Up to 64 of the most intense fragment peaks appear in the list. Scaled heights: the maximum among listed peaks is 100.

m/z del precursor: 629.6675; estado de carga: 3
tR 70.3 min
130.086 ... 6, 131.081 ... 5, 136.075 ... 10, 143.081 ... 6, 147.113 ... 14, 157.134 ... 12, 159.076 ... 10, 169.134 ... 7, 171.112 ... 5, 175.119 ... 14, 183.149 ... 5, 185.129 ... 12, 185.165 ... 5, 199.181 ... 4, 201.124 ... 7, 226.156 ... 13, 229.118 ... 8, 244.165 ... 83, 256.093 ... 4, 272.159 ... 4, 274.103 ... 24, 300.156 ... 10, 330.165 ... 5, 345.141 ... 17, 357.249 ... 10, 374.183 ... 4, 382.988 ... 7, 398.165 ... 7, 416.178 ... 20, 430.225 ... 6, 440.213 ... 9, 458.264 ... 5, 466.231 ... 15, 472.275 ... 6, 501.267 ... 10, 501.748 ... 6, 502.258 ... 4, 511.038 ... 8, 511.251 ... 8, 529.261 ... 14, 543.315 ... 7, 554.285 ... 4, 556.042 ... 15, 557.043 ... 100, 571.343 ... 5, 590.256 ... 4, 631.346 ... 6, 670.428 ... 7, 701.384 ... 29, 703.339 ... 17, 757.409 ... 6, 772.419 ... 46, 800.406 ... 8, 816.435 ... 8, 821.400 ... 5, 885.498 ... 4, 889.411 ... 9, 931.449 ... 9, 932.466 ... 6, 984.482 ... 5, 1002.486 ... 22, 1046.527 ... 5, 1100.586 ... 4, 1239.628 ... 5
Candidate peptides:
1) MNKSELIDAIAASADLPK	50%
2) MNKSELIDAIAASADIPK	50%
I/L variants: identical fragment masses.
Explained peaks, taking the likeliest candidate: 147.113 -> y1; 244.165 -> y2; 357.249 -> y3; 472.275 -> y4; 543.315 -> y5; 272.159 -> y5 2+; 701.384 -> y7; 772.419 -> y8; 885.498 -> y9; 757.409 -> y15 2+; 374.183 -> b3; 590.256 -> b5; 703.339 -> b6; 816.435 -> b7; 931.449 -> b8; 466.231 -> b8 2+; 1002.486 -> b9; 501.748 -> b9 2+; 130.086 -> y1-NH3; 226.156 -> y2-H2O; 984.482 -> b9-H2O; 1239.628 -> b12-H2O; 131.081 -> internal AS-CO; 143.081 -> internal AA; 157.134 -> internal AI-CO; 159.076 -> internal AS; 185.129 -> internal AI; 201.124 -> internal ID-CO; 229.118 -> internal ID; 256.093 -> internal SAD-H2O; 274.103 -> internal SAD; 300.156 -> internal IDA; 330.165 -> internal SEL; 345.141 -> internal ASAD

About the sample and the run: Protease: trypsin. Spectra were recorded on Q Exactive using HCD fragmentation.